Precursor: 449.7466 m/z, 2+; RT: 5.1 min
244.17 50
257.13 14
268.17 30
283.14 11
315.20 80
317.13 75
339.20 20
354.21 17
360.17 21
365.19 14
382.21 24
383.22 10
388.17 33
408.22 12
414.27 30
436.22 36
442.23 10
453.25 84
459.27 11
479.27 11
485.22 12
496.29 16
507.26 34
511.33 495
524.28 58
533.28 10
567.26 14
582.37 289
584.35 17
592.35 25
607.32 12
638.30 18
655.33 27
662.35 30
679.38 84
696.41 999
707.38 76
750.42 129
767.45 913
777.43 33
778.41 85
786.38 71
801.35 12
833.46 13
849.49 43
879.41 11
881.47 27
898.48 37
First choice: MANAPVAPK
Match probability: 0.99
Modified residues: none
Calculated monoisotopic mass: 897.4742 Da
Precursor mass error: +4.9 ppm
Cleavages seen: 7 of 8
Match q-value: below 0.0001
Observed mass: 897.479 Da
Residues the ladder does not order: P8-K9
Matched peaks: 244.17 is y2, 257.13 is int(ANA), 268.17 is int(APV), 283.14 is int(NAP), 315.20 is y3, 317.13 is b3, 360.17 is a4, 382.21 is int(NAPV), 388.17 is b4, 414.27 is y4, 485.22 is b5, 511.33 is y5, 567.26 is b6-NH3, 582.37 is y6, 638.30 is b7-NH3, 655.33 is b7, 679.38 is y7-NH3, 696.41 is y7, 750.42 is y8-NH3, 767.45 is y8, 898.48 is p

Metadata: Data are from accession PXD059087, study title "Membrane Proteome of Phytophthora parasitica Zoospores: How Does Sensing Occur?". The sample originates from Phytophthora nicotianae. The study asks which membrane proteins of Phytophthora parasitica zoospores could mediate environmental sensing, and whether they are polarized between flagella and cell body. Flagella and cell bodies were separated by vortexing, enriched for membrane proteins, gel-fractionated into bands and analysed by label-free LC-MS/MS in four biological replicates per fraction. Conditions of this sample: material: zoospore flagella membrane fraction; time: zoospore stage; medium: V8 liquid medium, then 2% water agar for 7 days, zoospores released in water; extract: membrane-enriched (Mem-PER), SDS-PAGE gel band in-gel tryptic digest. The digest was prepared with trypsin. MS used: timsTOF Pro.